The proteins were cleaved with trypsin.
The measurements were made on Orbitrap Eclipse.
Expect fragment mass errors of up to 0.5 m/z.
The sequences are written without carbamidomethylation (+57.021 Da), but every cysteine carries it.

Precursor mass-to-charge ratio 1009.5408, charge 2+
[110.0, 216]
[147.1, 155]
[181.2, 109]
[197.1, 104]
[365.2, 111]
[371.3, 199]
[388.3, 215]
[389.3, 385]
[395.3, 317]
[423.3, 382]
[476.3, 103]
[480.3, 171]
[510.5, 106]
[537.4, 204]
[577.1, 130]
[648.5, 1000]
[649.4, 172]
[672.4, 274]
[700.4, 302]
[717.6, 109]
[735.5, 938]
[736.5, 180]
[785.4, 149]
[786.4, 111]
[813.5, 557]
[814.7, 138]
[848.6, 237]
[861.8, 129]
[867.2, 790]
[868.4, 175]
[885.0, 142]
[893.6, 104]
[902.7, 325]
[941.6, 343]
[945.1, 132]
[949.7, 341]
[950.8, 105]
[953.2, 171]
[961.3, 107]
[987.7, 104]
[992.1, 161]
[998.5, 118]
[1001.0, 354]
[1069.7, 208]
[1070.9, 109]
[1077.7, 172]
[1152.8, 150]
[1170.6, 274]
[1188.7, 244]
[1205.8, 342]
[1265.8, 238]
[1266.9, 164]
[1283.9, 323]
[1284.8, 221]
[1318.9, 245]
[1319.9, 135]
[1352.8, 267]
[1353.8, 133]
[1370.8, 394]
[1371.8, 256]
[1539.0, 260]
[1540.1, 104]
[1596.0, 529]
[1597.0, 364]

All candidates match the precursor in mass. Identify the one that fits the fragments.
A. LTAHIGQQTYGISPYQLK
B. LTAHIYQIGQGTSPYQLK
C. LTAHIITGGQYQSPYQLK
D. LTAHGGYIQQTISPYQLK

Candidate D, LTAHGGYIQQTISPYQLK. Matches (b and y ions) = 15 for A, 13 for B, 13 for C and 24 for D.

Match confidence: near certain
Peak assignments: 147.1 (y1), 388.3 (y3), 648.5 (y5), 735.5 (y6), 848.6 (y7), 949.7 (y8), 1077.7 (y9), 1205.8 (y10), 1318.9 (y11), 1539.0 (y13), 1596.0 (y14), 867.2 (y15^2), 902.7 (y16^2), 953.2 (y17^2), 423.3 (b4), 480.3 (b5), 537.4 (b6), 700.4 (b7), 813.5 (b8), 941.6 (b9), 1069.7 (b10), 1170.6 (b11), 1283.9 (b12), 1370.8 (b13), 371.3 (y3-NH3), 717.6 (y6-H2O), 1188.7 (y10-NH3), 893.6 (y16-H2O^2), 1152.8 (b11-H2O), 1265.8 (b12-H2O), 1352.8 (b13-H2O), 672.4 (a7), 1001.0 (precursor-H2O^2), 110.0 (immonium H), 649.4 (y5 isotope), 736.5 (y6 isotope), 814.7 (b8 isotope), 950.8 (y8 isotope), 1266.9 (b12-H2O isotope), 1284.8 (b12 isotope), 1319.9 (y11 isotope), 1353.8 (b13-H2O isotope), 1371.8 (b13 isotope), 1540.1 (y13 isotope), 1597.0 (y14 isotope)